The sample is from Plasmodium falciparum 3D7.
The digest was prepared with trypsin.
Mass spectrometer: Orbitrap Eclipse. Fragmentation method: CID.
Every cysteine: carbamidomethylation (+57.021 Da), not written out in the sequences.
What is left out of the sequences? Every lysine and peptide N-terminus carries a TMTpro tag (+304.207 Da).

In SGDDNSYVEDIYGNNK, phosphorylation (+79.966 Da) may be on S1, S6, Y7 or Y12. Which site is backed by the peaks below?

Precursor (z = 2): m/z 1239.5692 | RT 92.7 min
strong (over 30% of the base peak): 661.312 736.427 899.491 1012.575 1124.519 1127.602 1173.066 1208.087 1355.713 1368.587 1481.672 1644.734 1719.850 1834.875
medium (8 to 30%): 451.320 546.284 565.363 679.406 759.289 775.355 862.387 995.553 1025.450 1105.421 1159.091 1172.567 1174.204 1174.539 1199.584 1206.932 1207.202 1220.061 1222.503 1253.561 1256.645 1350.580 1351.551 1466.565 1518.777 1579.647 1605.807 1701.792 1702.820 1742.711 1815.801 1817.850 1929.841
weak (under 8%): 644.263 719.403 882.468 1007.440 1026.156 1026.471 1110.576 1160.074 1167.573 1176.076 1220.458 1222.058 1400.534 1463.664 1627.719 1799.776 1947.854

The site is S1, and the peptide is written S(+79.97)GDDNSYVEDIYGNNK. Agreement with y11 at 1605.807, y12 at 1719.850 and y13 at 1834.875 is found for S1 but not for S6. S1 accounts for y10 at 1518.777, y12 at 1719.850 and y13 at 1834.875, which Y7 cannot do. The modification must be on S1, not on Y12, to fit y5 at 899.491, y6 at 1012.575 and y12 at 1719.850.

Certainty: near certain, 99%
Fragment assignments: 451.32 y1, 546.28 b3-H3PO4, 565.36 y2, 644.26 b3, 661.31 b4-H3PO4, 679.41 y3, 719.40 y4-NH3, 736.43 y4, 759.29 b4, 775.36 b5-H3PO4, 862.39 b6-H3PO4, 882.47 y5-NH3, 899.49 y5, 995.55 y6-NH3, 1012.58 y6, 1025.45 b7-H3PO4, 1105.42 b7-H2O, 1110.58 y7-NH3, 1124.52 b8-H3PO4, 1127.60 y7, 1222.50 b8, 1253.56 b9-H3PO4, 1256.65 y8, 1355.71 y9, 1368.59 b10-H3PO4, 1466.57 b10, 1481.67 b11-H3PO4, 1518.78 y10, 1579.65 b11, 1605.81 y11, 1644.73 b12-H3PO4, 1702.82 y12-NH3, 1719.85 y12, 1742.71 b12, 1815.80 b14-H3PO4, 1817.85 y13-NH3, 1834.88 y13, 1929.84 b15-H3PO4